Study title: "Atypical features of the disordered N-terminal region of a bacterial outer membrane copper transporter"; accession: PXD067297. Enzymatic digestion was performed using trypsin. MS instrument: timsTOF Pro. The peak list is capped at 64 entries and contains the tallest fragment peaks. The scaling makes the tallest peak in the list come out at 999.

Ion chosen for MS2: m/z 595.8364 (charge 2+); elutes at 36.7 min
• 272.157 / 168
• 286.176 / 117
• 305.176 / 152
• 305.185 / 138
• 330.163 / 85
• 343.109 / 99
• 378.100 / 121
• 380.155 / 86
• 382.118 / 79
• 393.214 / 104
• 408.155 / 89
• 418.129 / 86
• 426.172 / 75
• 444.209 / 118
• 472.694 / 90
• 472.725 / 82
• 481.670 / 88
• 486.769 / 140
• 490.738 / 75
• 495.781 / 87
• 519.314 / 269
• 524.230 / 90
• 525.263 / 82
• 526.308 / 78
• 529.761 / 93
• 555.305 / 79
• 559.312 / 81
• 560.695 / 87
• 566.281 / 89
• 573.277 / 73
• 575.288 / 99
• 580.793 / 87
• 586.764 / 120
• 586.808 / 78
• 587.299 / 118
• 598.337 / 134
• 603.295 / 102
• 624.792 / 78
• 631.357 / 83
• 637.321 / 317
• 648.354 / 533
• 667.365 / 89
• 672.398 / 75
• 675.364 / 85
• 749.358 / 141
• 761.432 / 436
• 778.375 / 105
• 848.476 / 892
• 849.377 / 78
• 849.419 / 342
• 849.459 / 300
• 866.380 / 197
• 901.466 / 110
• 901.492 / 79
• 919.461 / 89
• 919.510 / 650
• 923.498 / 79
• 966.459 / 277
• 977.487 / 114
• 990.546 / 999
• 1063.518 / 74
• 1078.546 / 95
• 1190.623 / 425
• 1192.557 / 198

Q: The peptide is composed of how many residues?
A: Residue count: 12.

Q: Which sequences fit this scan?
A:
* SLAASLETLGTK, 0.99

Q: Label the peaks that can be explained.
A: [(990.546, "y10+"), (848.476, "y8+"), (919.510, "y9+"), (648.354, "y6+"), (761.432, "y7+"), (519.314, "y5+"), (272.157, "b3+"), (486.769, "y10-H2O++"), (305.185, "y3+"), (495.781, "y10++"), (901.492, "y9-H2O+")]